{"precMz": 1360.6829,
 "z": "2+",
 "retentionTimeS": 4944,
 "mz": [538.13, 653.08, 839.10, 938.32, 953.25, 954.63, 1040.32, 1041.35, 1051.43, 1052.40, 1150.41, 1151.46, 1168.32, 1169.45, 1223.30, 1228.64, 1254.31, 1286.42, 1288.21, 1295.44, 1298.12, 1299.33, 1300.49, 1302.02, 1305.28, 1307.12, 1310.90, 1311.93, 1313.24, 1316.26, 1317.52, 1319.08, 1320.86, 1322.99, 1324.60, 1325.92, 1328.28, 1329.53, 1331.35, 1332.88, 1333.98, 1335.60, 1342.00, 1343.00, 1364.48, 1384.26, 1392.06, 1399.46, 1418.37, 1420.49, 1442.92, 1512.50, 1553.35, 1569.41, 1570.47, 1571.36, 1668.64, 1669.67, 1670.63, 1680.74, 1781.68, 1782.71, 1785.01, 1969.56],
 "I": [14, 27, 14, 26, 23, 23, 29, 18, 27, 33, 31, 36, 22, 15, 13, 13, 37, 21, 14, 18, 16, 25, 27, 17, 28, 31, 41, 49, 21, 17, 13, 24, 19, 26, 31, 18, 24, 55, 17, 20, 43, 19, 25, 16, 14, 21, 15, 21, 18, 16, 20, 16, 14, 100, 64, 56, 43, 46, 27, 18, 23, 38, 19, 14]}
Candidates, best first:
  VPPETIDSVIVGNVMQ(deam)SSSDAAYLAR	55%
  VPPETIDSVIVGNVMQSSSDAAYLAR at M+1	10%
Neutral mass: 2719.351 Da
Explained peaks (first sequence):
| m/z | ion |
|---|---|
| 938.32 | b9 |
| 953.25 | y9 |
| 1040.32 | y10 |
| 1041.35 | y10 isotope |
| 1051.43 | b10 |
| 1150.41 | b11 |
| 1169.45 | y11 |
| 1300.49 | y12 |
| 1302.02 | y25-H2O++ |
| 1310.90 | y25++ |
| 1399.46 | y13 |
| 1420.49 | b14 |
| 1669.67 | y16 |
| 1670.63 | y16 isotope |
| 1680.74 | b16 |
| 1782.71 | y17 |

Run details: Sample conditions: material: liver. Protein cleavage by trypsin. The method of fragmentation was CID. MS2 resolution: low (0.5 m/z tolerance).